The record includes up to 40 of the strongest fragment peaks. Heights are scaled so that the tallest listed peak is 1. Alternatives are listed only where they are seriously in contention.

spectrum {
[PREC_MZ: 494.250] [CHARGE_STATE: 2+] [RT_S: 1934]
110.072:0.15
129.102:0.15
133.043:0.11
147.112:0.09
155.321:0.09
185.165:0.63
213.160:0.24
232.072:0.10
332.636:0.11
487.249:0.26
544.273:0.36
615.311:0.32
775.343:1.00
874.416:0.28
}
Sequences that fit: {"IVC[Carbamidomethyl]AGPNEK": 0.99}
PTMs: carbamidomethylation on C3; Chemical formula: C41H70N12O14S; Monoisotopic mass: 986.4855 Da; Share of listed intensity explained: 88%; Backbone bonds with an ion: 6 of 8; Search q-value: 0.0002; Protein: Glutathione reductase (GLR1, P41921); Residues: 426-434; Protein's organism: Saccharomyces cerevisiae; Precursor neutral mass: 986.485 Da; Order taken from the database: P6-E8
Fragment matches: 129.102 [y1-H2O]; 133.043 [Imm-C(cam)]; 147.112 [y1]; 185.165 [a2]; 213.160 [b2]; 487.249 [y4]; 544.273 [y5]; 615.311 [y6]; 775.343 [y7]; 874.416 [y8]

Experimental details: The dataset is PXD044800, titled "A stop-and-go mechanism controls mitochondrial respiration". This one is from Saccharomyces cerevisiae. Recorded for this sample: material: mitochondria. Enzyme: trypsin. The instrument was Orbitrap Exploris 480.